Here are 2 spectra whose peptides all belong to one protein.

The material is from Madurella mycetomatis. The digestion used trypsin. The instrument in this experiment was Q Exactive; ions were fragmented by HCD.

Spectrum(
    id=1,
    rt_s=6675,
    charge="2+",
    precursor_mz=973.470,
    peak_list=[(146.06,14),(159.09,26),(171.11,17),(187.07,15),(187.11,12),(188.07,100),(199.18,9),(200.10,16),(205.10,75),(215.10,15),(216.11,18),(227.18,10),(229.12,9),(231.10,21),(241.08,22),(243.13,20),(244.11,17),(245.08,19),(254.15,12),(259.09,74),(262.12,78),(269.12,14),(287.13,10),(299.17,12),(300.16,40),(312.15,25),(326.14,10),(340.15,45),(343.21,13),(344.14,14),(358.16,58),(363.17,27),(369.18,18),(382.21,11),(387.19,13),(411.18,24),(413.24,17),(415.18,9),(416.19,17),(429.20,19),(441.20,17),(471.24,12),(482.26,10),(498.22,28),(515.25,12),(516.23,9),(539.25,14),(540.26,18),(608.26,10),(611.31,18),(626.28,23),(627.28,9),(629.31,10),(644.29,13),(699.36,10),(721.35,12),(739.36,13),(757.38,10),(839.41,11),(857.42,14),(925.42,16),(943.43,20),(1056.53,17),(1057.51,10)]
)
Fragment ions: y1 (205.10) | y2 (262.12) | y3 (363.17) | b2 (259.09) | b3 (358.16) | b4 (429.20) | b6 (644.29) | b7 (757.38) | b9 (943.43) | b10 (1056.53) | y2-18 (244.11) | y4-18 (416.19) | b2-18 (241.08) | b3-18 (340.15) | b4-18 (411.18) | b5-18 (539.25) | b6-18 (626.28) | b7-18 (739.36) | b9-18 (925.42) | a2 (231.10) | internal-VA (171.11) | internal-GE (187.07) | internal-DV-28 (187.11) | internal-II-28 (199.18) | internal-AQ (200.10) | internal-DV (215.10) | internal-II (227.18) | internal-EV (229.12) | internal-EI (243.13) | internal-ED (245.08) | internal-AQS-18 (269.12) | internal-AQS (287.13) | internal-VAQ (299.17) | internal-EVA (300.16) | internal-EDV-18 (326.14) | internal-EDV (344.14) | internal-SIGE (387.19) | internal-IGEI (413.24) | internal-EDVA (415.18) | imm(W) (159.09)
Sequence: EEVAQSIGEIIEDVATGW
Match confidence: high, 99%

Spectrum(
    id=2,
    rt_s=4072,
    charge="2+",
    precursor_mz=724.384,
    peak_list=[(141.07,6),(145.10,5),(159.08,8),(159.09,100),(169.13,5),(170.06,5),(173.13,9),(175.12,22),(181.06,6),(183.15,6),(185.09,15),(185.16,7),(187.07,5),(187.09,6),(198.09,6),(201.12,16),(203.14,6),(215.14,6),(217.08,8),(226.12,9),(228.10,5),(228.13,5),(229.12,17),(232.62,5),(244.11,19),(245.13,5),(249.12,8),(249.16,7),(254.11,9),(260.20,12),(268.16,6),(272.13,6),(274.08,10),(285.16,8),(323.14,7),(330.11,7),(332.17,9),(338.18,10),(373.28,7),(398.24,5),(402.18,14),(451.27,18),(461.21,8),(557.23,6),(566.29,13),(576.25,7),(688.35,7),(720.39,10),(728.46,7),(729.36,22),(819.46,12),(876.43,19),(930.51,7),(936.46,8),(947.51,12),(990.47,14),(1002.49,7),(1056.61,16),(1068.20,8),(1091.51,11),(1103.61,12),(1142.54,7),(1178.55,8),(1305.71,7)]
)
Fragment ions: y2 (260.20) | y3 (373.28) | y6 (720.39) | y7 (819.46) | y8 (947.51) | y10 (1103.61) | b2 (159.08) | b4 (402.18) | y8-17 (930.51) | b2-18 (141.07) | internal-GVQ (285.16) | internal-SML (332.17) | internal-ESML (461.21) | imm(W) (159.09)
Sequence: TGWGVQVESMLIK
Match confidence: high, 99%

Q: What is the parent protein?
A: Stomatin-like protein 3 (MMYC01_201961, A0A175WGS6).

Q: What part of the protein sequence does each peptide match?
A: EEVAQSIGEIIEDVATGW (195-212), TGWGVQVESMLIK (210-222).

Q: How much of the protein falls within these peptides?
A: The peptides cover 28 of the 350 residues, i.e. 8%.